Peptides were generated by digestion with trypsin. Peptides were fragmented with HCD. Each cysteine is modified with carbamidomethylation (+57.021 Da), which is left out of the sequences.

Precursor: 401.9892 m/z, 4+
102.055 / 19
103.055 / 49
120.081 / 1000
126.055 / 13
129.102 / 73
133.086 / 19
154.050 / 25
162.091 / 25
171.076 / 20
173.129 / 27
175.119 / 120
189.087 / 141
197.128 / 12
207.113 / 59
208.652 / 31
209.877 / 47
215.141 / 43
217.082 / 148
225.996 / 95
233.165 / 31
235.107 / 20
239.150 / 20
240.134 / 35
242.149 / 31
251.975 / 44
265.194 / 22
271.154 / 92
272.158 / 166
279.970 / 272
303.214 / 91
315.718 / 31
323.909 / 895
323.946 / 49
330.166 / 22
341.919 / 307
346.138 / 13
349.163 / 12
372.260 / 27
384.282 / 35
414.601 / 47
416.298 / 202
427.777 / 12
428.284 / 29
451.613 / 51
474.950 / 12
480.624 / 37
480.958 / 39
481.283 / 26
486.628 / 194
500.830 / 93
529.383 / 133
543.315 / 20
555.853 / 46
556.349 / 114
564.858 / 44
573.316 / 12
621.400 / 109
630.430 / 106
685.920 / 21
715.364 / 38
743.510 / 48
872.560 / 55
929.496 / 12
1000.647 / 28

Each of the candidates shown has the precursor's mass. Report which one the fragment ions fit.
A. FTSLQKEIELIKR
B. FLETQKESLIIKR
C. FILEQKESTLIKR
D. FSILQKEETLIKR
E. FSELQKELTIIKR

Chosen: E (FSELQKELTIIKR).

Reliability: very strong
Fragment ions: y(1) 175.12, y(2) 303.21, y(3) 416.30, y(3) 2+ 208.65, y(4) 529.38, y(4) 2+ 265.19, y(5) 630.43, y(5) 2+ 315.72, y(6) 743.51, y(6) 2+ 372.26, y(7) 872.56, y(8) 1000.65, y(8) 2+ 500.83, y(9) 2+ 564.86, y(10) 2+ 621.40, y(10) 3+ 414.60, y(11) 2+ 685.92, y(12) 3+ 486.63, b(2) 235.11, y(7)-H2O 2+ 427.78, y(9)-H2O 2+ 555.85, y(9)-NH3 2+ 556.35, b(3)-H2O 346.14, a(2) 207.11, internal SE-CO 189.09, internal LT-H2O 197.13, internal LT 215.14, internal SE 217.08, internal LQ 242.15, internal SEL 330.17, imm. E 102.06, imm. F 120.08